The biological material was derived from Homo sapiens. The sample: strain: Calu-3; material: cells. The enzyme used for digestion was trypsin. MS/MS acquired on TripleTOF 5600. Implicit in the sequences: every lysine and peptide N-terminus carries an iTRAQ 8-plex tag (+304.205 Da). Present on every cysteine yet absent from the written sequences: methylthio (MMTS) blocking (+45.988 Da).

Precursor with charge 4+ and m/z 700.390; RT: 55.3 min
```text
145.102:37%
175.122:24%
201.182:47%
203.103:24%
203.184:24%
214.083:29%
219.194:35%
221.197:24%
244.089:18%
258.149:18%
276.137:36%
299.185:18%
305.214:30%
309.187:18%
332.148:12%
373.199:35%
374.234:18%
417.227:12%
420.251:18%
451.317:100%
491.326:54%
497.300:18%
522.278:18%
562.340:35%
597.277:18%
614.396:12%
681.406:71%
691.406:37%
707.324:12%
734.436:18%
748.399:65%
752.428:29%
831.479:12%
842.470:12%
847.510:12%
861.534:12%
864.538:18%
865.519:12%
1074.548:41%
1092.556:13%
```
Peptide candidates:
1. SVAEGLSGSLVQEPFQLATEK | 90%
PTMs: only the fixed ones | Formula: C110[13C]14H204N30[15N]2O40 | Theoretical neutral mass: 2797.5323 Da | Matched intensity: 30% | Cleavages seen: 6 of 20 | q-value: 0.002 | Protein's organism: Homo sapiens | Observed mass: 2797.531 Da
Explained peaks: 305.214 = whole tag | 451.317 = y1+ | 497.300 = y6++ | 562.340 = b3+ | 681.406 = y3+ | 691.406 = b4+ | 734.436 = y4-H2O+ | 847.510 = y5-H2O+ | 865.519 = y5+